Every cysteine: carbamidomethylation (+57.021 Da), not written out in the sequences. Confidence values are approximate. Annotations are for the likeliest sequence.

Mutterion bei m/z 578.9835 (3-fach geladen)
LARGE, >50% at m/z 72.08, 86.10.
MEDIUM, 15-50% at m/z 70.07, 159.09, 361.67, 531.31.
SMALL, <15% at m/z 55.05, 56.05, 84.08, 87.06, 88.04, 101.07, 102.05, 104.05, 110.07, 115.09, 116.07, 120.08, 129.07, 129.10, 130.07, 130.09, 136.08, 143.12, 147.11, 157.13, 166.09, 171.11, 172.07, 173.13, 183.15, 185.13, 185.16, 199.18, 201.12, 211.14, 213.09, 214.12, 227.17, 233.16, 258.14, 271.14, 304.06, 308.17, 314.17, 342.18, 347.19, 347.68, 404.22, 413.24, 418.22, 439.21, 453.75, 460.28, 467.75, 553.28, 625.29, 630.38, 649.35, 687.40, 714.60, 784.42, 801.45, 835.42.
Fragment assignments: 147.11 -> y1 +K; 347.19 -> y3 +AE; 460.28 -> y4 +L; 531.31 -> y5 +A; 630.38 -> y6 +V; 687.40 -> y7 +G; 801.45 -> y8 +N; 171.11 -> b2 +LG; 308.17 -> b3 +H; 439.21 -> b4 +M; 625.29 -> b5 +W; 361.67 -> b6^2 +P; 835.42 -> b7 +L; 418.22 -> b7^2; 467.75 -> b8^2 +V; 553.28 -> b10^2 +NG; 129.10 -> y1-H2O; 130.09 -> y1-NH3; 258.14 -> y2-H2O; 784.42 -> y8-NH3; 143.12 -> a2; 157.13 -> internal AL-CO; 172.07 -> internal NG; 183.15 -> internal PL-CO; 185.13 -> internal AL; 211.14 -> internal PL; 214.12 -> internal VN; 271.14 -> internal VNG; 314.17 -> internal LAE; 342.18 -> internal NGVA; 70.07 -> immonium P; 72.08 -> immonium V; 84.08 -> immonium K-NH3; 86.10 -> immonium L/I; 87.06 -> immonium N; 102.05 -> immonium E; 104.05 -> immonium M; 110.07 -> immonium H; 159.09 -> immonium W
Ranking:
#1 LGHMWPLVNGVALAEK 0.99
Molecular formula: C80H127N21O20S; Calculated mass: 1733.9287 Da; Precursor error: -0.0 ppm; Bond coverage: 13 of 15; Stretches of unproven order: L1-G2, A14-E15

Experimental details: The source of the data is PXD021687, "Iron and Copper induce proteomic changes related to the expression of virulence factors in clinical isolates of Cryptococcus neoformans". The sample was obtained from Cryptococcus neoformans VNI. Cells were broken by bead beating in lysis buffer and the cytoplasmic extract was cleaned on a concentrator gel. Proteins were reduced, alkylated and digested in-gel with trypsin. Label-free nanoLC-MS/MS was run on an EASY-nLC1000 with a Q Exactive HF. Conditions of this sample: strain: clinical isolate 2807 (VNI); material: cytoplasmic protein extract of yeast cells; medium: minimal medium. Digest: trypsin. These spectra were measured on Q Exactive HF.